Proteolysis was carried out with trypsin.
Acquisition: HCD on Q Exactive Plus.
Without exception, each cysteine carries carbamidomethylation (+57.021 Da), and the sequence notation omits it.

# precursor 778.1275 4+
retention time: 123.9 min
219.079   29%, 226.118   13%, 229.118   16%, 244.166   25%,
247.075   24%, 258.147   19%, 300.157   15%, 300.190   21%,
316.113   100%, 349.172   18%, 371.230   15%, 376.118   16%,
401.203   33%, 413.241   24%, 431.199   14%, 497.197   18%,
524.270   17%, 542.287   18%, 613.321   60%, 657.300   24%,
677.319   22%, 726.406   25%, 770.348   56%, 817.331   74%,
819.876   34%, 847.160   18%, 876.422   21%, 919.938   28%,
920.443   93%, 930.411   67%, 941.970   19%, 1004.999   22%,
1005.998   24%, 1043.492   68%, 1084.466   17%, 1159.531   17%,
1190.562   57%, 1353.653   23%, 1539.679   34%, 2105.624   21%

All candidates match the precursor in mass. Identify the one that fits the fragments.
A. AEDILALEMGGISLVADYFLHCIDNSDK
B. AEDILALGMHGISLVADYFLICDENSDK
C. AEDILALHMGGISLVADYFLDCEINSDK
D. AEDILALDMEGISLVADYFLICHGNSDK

Option D. Matched fragment ions of the b and y series: 6 for A, 5 for B, 5 for C and 17 for D.

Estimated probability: 99%
Peak identities: 219.079: internal DM-CO, 229.118: internal DI, 247.075: internal DM, 258.147: internal GIS, 300.157: internal ALD, 300.190: internal SLV, 316.113: b3+, 349.172: y3+, 371.230: internal GISL, 376.118: internal DME, 413.241: internal DILA, 431.199: internal ALDM, 524.270: b5-H2O+, 542.287: b5+, 613.321: b6+, 657.300: y6+, 677.319: y11++, 726.406: b7+, 770.348: y13++, 817.331: y7+, 819.876: y14++, 876.422: y15++, 919.938: y16++, 930.411: y8+, 1004.999: y18++, 1043.492: y9+, 1190.562: y10+, 1539.679: y13+